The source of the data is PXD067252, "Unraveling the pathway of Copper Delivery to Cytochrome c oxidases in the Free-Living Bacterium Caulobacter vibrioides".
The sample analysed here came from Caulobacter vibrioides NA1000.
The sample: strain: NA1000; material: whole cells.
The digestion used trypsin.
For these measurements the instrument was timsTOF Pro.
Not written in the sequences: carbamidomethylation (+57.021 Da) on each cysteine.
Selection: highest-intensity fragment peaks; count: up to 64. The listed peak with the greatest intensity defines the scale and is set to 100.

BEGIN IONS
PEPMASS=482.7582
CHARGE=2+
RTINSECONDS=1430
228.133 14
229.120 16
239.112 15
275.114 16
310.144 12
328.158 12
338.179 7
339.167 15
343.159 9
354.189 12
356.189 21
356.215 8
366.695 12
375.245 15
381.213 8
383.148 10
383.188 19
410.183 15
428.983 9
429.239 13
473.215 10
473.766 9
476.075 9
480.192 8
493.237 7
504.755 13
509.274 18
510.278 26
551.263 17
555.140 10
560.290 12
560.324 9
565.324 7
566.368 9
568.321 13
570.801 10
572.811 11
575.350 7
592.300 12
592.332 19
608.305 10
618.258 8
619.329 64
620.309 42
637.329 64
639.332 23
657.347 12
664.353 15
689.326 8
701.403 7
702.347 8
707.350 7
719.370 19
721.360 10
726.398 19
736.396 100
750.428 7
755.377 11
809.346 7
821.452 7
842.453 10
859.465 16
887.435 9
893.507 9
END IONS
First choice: DLVQQAYK
Certainty: 0.98
Elemental formula: C43H69N11O14 | Calculated monoisotopic mass: 963.5025 Da | Cleavages seen: 4 of 7 | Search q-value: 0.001 | Source protein: M61 glycyl aminopeptidase (CCNA_03146, A0A0H3CCH2) | Location: 270-277 | Taxon: Caulobacter vibrioides | Residues the ladder does not order: D1-L2, A6-K8
Ions assigned: {"y_3": 381.213, "y_4": 509.274, "y_5": 637.329, "y_6": 736.396, "b_2": 229.120, "y_5-NH3": 620.309, "y_6-NH3": 719.370}